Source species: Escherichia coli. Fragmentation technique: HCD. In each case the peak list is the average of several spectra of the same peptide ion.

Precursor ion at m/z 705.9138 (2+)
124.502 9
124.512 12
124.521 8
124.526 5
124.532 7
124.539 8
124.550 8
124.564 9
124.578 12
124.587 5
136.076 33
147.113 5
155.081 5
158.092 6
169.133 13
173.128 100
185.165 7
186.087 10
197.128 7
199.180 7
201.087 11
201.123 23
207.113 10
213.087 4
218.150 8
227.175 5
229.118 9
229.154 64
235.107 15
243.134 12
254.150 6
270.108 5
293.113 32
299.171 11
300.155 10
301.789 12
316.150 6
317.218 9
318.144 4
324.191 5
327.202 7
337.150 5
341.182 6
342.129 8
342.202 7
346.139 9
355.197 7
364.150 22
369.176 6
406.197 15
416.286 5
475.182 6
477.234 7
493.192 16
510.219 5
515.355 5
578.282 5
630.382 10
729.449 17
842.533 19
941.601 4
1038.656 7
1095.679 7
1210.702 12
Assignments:
  147.113 y1 +K
  218.150 y2 +A
  317.218 y3 +V
  416.286 y4 +V
  515.355 y5 +V
  630.382 y6 +D
  729.449 y7 +V
  842.533 y8 +L
  941.601 y9 +V
  1038.656 y10 +P
  1095.679 y11 +G
  1210.702 y12 +D
  201.123 b2 +SI
  316.150 b3 +D
  173.128 a2
  254.150 int. GPV
  270.108 int. DGP
  369.176 int. DGPV
Leading candidate: SIDGPVLVDVVVAK
Assignment confidence: 0.99
Monoisotopic mass: 1409.8130 Da
Bonds covered: 12 of 13
Protein match: Pyruvate dehydrogenase [ubiquinone] (poxB, P07003)
Order not shown by the fragments: S1-I2